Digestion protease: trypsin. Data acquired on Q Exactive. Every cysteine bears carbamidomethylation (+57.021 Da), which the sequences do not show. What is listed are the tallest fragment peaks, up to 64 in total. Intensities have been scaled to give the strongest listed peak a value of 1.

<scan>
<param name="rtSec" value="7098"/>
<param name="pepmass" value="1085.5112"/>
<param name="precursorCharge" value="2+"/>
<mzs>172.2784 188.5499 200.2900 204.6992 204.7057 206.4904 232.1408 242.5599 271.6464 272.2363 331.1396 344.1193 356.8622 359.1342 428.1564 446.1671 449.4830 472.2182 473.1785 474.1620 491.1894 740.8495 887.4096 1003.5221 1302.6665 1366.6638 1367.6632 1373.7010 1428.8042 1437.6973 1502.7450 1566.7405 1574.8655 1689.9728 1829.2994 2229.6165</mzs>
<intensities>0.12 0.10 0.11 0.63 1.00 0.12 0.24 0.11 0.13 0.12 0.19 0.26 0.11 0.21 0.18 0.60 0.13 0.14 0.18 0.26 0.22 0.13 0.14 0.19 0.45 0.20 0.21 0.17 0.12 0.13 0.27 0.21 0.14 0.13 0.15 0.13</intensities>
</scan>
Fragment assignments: 232.1408 (y2), 1366.6638 (y12), 1437.6973 (y13), 1566.7405 (y14), 344.1193 (b4), 491.1894 (b5), 1003.5221 (y9-CH4SO), 1302.6665 (y12-CH4SO), 1373.7010 (y13-CH4SO), 1502.7450 (y14-CH4SO), 473.1785 (b5-H2O), 474.1620 (b5-NH3), 1367.6632 (y12+i)
Sequence: DGNGFIEAGELDEFLM[Oxidation]ALGR (prob. 0.90)
Modifications: oxidation on M16 | Elemental formula: C94H144N24O33S | Theoretical neutral mass: 2169.0048 Da | Precursor mass error: +1.4 ppm | Matched intensity: 38% | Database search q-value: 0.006 | Measured neutral mass: 2169.008 Da